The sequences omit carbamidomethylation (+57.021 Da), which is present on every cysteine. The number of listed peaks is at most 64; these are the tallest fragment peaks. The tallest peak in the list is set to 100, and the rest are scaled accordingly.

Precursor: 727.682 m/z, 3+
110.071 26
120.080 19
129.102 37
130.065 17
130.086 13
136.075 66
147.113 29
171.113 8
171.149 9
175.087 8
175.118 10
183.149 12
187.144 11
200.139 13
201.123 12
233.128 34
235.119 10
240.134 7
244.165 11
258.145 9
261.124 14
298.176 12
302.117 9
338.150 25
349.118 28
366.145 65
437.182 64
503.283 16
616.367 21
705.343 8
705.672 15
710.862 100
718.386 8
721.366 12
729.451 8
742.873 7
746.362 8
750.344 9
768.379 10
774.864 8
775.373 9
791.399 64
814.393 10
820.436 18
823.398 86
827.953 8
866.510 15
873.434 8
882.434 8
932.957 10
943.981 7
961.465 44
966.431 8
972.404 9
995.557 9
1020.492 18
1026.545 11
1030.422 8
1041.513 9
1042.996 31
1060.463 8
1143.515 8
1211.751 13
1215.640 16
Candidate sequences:
- YW[Oxidation]AVPGM[Oxidation]EGYEHILGGLEK (0.70)
Measured neutral mass: 2180.024 Da
Identified fragments:
110.071 → immonium H
129.102 → y1-H2O+
130.086 → y1-NH3+
136.075 → immonium Y
147.113 → y1+
258.145 → y2-H2O+
302.117 → internal PGM[Oxidation]
338.150 → a2+
366.145 → b2+
437.182 → b3+
503.283 → y5+
616.367 → y6+
729.451 → y7+
746.362 → y13++
791.399 → y15-CH4SO++
814.393 → y15-H2O++
823.398 → y15++
866.510 → y8+
995.557 → y9+
1215.640 → y11+

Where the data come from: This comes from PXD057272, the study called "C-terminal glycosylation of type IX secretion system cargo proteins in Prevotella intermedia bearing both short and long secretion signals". The biological source of the sample is Prevotella intermedia ATCC 25611 = DSM 20706. Sample details: strain: ATCC 25611; medium: brain-heart infusion and tryptic soy broth with hemin, vitamin K and cysteine; time: 24 h growth. The proteins were cleaved with trypsin. Instrument: Orbitrap Fusion Lumos.